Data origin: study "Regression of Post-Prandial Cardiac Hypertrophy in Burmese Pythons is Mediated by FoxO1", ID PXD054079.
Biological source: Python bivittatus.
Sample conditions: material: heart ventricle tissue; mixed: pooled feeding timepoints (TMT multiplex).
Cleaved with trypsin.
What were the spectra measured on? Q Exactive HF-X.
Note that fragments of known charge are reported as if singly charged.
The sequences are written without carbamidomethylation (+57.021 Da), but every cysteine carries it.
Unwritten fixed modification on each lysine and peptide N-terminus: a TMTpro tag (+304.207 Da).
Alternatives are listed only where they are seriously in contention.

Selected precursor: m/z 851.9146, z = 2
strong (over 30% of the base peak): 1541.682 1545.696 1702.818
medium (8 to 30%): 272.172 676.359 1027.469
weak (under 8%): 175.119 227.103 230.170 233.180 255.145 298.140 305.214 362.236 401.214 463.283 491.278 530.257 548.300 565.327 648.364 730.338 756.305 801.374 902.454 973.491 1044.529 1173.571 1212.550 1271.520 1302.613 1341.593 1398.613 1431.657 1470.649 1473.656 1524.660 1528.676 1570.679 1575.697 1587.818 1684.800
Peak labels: 175.119 -> y1 | 255.145 -> y2-NH3 | 272.172 -> y2 | 298.140 -> int. PEA | 305.214 -> cleaved tag | 362.236 -> b1 | 401.214 -> y3 | 463.283 -> a2 | 491.278 -> b2 | 530.257 -> y4 | 548.300 -> b3 | 648.364 -> a4 | 676.359 -> b4 | 730.338 -> y6 | 801.374 -> y7 | 902.454 -> b6 | 973.491 -> b7 | 1027.469 -> y9 | 1044.529 -> b8 | 1173.571 -> b9 | 1212.550 -> y11 | 1302.613 -> b10 | 1341.593 -> y12 | 1431.657 -> b11 | 1702.818 -> precursor
Candidates: {"GEGQPEAAEEEPR": "99%"}
PTMs: only the fixed ones
Elemental formula: C64[13C]7H112N18[15N]2O28
Monoisotopic mass: 1701.8130 Da
Precursor error: +0.9 ppm
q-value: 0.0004
Protein match: Matrix-remodeling-associated protein 7 isoform X1 (MXRA7, A0A9F2WC86)
Species: Python bivittatus
Measured neutral mass: 1701.815 Da